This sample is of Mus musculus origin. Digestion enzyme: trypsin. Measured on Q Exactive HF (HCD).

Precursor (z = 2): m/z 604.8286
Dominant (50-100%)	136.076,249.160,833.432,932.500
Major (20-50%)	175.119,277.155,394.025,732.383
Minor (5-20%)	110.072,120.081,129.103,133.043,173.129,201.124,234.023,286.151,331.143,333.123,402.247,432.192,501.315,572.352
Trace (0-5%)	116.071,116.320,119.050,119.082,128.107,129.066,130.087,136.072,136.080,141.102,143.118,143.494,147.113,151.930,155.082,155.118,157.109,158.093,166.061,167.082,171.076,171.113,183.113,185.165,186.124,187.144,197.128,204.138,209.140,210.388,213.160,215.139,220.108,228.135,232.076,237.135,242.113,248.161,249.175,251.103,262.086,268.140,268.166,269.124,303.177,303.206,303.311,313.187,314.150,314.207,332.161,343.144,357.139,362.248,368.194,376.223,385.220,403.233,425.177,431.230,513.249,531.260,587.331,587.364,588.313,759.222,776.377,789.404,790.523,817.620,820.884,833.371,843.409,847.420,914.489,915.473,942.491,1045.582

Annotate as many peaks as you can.
133.043 imm. C(cam)
136.076 imm. Y
143.118 int. AV-CO
157.109 y1-H2O
158.093 y1-NH3
171.113 int. AV
173.129 int. VT-CO
175.119 y1
183.113 int. VT-H2O
185.165 int. IV-CO
201.124 int. VT
213.160 int. IV
228.135 int. VQ
232.076 int. C(+57.02)A
249.160 a2
262.086 int. TC(+57.02)
277.155 b2
286.151 y2-NH3
303.177 y2
314.207 int. IVT
331.143 int. C(+57.02)AV
333.123 int. TC(+57.02)A
376.223 b3
385.220 y3-NH3
402.247 y3
432.192 int. VTC(+57.02)A
501.315 y4
572.352 y5
732.383 y6
789.404 b7-H2O
833.432 y7
914.489 y8-H2O
915.473 y8-NH3
932.500 y8
1045.582 y9

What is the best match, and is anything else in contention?
- YIVTC(+57.02)AVVQR (99%)

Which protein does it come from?
Dynein light chain Tctex-type 3 (Dynlt3, P56387), residues 64 to 73.

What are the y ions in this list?
y1, y2, y3, y4, y5, y6, y7, y8 and y9.